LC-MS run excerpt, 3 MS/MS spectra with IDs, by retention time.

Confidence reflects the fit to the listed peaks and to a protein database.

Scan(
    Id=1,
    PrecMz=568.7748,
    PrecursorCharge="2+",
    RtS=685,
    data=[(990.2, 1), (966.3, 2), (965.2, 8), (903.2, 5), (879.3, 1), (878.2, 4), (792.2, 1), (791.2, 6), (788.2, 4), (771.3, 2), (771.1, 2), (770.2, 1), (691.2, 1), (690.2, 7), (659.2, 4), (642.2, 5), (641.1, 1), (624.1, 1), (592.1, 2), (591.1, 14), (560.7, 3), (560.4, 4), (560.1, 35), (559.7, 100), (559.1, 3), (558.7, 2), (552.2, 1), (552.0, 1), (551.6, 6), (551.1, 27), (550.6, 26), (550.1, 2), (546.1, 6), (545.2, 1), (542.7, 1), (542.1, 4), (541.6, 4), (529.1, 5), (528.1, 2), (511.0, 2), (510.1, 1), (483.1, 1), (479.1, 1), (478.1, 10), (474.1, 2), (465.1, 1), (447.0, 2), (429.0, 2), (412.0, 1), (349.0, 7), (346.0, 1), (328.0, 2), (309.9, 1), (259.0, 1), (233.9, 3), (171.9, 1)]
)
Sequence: GNSSTVLEDSK, 0.99
Fragment ions:
y_2: 233.9
y_3: 349.0
b_5-H2O: 429.0
b_5: 447.0
y_4: 478.1
y_4 isotope: 479.1
b_6-H2O: 528.1
b_6-NH3: 529.1
b_6: 546.1
precursor-H2O²⁺: 559.7
y_5: 591.1
y_5 isotope: 592.1
b_7-NH3: 642.2
b_7: 659.2
y_6: 690.2
y_6 isotope: 691.2
b_8: 788.2
y_7: 791.2
y_7 isotope: 792.2
y_8: 878.2
y_8 isotope: 879.3
b_9: 903.2
y_9: 965.2
y_9 isotope: 966.3

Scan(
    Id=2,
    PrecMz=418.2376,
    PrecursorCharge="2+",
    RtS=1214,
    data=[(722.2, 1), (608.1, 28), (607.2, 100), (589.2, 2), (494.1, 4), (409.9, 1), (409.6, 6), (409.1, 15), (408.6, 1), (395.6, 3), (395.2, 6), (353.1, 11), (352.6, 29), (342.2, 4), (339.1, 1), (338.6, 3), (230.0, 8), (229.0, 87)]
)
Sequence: LDLAFTR, 0.95
Fragment ions:
b_2: 229.0
b_3: 342.2
y_6-H2O²⁺: 352.6
b_4-H2O: 395.2
precursor-H2O²⁺: 409.1
y_4: 494.1
y_5: 607.2
y_5 isotope: 608.1

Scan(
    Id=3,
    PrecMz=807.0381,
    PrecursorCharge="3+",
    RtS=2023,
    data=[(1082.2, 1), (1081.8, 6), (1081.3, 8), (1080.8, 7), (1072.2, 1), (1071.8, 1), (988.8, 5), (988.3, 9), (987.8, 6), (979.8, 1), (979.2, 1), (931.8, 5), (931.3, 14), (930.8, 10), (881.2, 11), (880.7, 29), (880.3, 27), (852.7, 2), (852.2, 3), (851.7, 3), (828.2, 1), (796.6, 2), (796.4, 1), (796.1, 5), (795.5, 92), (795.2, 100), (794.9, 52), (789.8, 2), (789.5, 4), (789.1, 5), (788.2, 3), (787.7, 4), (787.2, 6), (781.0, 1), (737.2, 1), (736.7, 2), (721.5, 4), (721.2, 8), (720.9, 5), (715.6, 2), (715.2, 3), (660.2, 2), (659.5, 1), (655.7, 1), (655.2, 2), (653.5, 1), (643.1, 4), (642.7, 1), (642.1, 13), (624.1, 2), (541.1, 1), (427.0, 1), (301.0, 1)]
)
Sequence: EEWNTGETYTCVVAHEALPNR, 0.90
Fragment ions:
b_5-H2O: 642.1
y_19³⁺: 721.2
y_14²⁺: 787.7
y_16²⁺: 880.7
y_17²⁺: 931.3
y_18²⁺: 988.3
y_19²⁺: 1081.3

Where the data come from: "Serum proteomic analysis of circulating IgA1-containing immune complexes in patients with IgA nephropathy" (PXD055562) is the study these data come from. Biological source: Homo sapiens. The study asks which serum proteins travel with IgA1 in circulating immune complexes in IgA nephropathy. Serum IgA1 from patients and healthy controls was purified and separated by size exclusion chromatography into three molecular forms: immune complexes, polymeric IgA1 and monomeric IgA1. Each form was proteolytically digested and its proteome profiled by LC-MS. Proteolytic enzyme: trypsin. Instrument: LTQ Orbitrap Velos, CID. The fragment scans are low resolution (about ±0.5 m/z).